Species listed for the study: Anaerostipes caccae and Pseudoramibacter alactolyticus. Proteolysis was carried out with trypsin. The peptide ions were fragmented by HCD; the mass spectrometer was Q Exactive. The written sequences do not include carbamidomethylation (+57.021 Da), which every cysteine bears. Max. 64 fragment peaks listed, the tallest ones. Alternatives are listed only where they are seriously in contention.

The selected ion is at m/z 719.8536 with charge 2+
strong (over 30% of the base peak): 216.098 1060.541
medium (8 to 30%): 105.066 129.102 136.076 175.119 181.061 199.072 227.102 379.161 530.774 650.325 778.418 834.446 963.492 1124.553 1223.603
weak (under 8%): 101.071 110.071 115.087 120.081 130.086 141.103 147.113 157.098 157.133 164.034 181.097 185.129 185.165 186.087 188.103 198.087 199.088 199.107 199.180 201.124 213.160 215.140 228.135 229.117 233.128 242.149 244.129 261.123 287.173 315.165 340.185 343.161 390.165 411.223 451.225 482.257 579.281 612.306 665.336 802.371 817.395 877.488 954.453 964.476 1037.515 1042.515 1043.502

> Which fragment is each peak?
{"y1 +R": 175.12, "y6": 665.34, "y7 +I": 778.42, "y8 +V": 877.49, "y9 +C": 1037.52, "y10 +S": 1124.55, "y11 +V": 1223.60, "y11(2+)": 612.31, "b3 +ASG": 216.10, "b4 +V": 315.17, "b3-H2O": 198.09, "a3": 188.10, "a4": 287.17, "internal-SGV": 244.13, "imm. F": 120.08}

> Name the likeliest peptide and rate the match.
ASGVSCVIANSFAR (confidence 90%)

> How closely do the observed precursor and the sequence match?
Referenced to the computed m/z of 719.8590, the error is -7.5 ppm.

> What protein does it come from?
3-isopropylmalate dehydratase small subunit (leuD, E6MG99, Pseudoramibacter alactolyticus), residues 76 to 89.